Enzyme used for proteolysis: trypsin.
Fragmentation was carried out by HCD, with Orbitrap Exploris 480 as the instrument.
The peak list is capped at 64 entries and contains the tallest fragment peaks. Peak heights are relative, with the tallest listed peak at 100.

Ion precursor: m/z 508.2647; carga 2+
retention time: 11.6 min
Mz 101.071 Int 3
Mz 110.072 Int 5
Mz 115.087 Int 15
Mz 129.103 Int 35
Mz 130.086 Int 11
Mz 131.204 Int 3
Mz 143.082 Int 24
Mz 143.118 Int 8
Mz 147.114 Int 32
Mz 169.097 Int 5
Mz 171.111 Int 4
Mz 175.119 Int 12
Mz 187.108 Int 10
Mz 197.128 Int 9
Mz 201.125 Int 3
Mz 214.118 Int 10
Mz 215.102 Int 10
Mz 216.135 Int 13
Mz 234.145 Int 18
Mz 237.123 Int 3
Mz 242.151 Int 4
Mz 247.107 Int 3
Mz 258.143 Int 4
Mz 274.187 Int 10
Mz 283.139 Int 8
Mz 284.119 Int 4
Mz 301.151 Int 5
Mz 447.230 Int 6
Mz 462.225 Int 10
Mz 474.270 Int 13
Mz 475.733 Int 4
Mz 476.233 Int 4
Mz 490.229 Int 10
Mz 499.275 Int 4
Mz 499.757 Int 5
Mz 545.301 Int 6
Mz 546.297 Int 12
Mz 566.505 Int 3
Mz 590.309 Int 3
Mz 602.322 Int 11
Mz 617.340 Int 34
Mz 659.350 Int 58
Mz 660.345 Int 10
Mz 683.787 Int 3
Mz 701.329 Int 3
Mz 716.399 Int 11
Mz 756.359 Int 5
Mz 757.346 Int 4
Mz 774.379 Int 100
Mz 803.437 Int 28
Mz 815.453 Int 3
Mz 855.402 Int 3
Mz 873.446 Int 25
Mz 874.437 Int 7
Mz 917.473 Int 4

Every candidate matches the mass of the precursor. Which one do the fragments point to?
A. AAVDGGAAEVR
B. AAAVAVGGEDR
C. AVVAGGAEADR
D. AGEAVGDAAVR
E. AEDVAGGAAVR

The answer is AAVDGGAAEVR, option A.

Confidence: 99%
Assigned peaks:
774.379 → y8
659.350 → y7
873.446 → y9
143.082 → b2
115.087 → a2
474.270 → y4
175.119 → y1
602.322 → y6
187.108 → int VD-CO
215.102 → int VD
274.187 → y2
545.301 → y5
499.757 → precursor-NH3++
756.359 → y8-H2O
757.346 → y8-NH3
242.151 → b3
Probably mixed in: VNSVAVNASR, charge 2, m/z 508.78; its peaks: b2 214.118, b3 301.151, y4 447.230, y6 617.340, y8 803.437